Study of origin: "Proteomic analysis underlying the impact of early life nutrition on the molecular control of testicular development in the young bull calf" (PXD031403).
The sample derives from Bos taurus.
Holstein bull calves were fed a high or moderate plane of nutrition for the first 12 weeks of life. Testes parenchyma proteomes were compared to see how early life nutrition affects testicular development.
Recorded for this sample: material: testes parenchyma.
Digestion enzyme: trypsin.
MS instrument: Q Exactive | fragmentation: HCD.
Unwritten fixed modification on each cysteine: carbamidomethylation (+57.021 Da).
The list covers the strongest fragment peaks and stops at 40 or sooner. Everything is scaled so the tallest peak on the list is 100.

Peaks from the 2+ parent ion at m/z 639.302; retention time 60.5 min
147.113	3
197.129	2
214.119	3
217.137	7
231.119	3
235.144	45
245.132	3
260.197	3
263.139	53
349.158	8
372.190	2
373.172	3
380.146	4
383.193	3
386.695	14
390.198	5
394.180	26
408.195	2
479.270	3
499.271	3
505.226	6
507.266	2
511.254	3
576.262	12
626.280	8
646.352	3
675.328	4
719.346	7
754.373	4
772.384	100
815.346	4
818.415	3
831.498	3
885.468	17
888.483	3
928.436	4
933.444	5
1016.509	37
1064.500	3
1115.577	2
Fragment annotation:
y6	719.346
y7 +V	818.415
y8 +D	933.444
b3 +AAA	214.119
Plausible peptides:
- AAAMDVWADTAR: fairly confident
PTMs: none | Chemical formula: C54H84N16O18S | Backbone bonds with an ion: 4 of 11 | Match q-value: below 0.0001 | Protein: Protein transport protein sec16 (SEC16A, F1N6K7) | Organism: Bos taurus | Neutral mass: 1276.589 Da | Order not fixed by the main ion series: W7-R12
Probably co-isolated: YVMLPVADQDK (2+), giving y1 147.113, b2 263.139, y3 390.198, b3 394.180, y4 505.226, b4 507.266, y5 576.262, y6 675.328, y7 772.384, y8 885.468, y9 1016.509, y10 1115.577